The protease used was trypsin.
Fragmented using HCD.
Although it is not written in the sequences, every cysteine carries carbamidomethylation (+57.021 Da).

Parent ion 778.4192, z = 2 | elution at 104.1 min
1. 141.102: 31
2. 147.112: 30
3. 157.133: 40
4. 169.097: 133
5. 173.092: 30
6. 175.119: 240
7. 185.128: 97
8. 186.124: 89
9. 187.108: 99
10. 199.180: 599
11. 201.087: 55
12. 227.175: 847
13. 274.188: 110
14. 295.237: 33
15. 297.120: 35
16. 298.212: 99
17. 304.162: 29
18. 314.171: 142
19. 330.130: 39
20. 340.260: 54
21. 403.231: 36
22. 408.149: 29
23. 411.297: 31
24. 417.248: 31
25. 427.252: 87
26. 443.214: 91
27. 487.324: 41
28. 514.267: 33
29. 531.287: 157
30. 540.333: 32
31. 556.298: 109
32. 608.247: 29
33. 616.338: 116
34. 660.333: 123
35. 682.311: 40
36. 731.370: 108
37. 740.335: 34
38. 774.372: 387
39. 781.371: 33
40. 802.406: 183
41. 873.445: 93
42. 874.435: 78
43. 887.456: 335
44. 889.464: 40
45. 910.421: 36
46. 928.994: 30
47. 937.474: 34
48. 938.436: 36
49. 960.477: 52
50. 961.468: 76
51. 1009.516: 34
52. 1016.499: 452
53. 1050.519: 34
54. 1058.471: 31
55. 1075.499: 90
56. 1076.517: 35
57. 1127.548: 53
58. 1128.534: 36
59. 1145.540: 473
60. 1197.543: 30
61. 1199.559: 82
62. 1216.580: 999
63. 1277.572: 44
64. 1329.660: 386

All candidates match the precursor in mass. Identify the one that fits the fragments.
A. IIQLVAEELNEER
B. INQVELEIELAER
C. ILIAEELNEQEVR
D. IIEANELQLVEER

(C)

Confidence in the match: firm, 99%
Interpreted peaks:
1216.580: y10
227.175: b2
199.180: a2
1145.540: y9
1016.499: y8
774.372: y6
1329.660: y11
887.456: y7
175.119: y1
531.287: y4
314.171: internal IAE
660.333: y5
274.188: y2
298.212: internal LIA
185.128: internal IA
443.214: internal IAEE
427.252: internal LIAE
1199.559: y10-NH3
201.087: internal AE
340.260: b3
157.133: internal IA-CO
330.130: internal AEE
403.231: y3
514.267: y4-NH3
540.333: b5
411.297: b4
173.092: internal AE-CO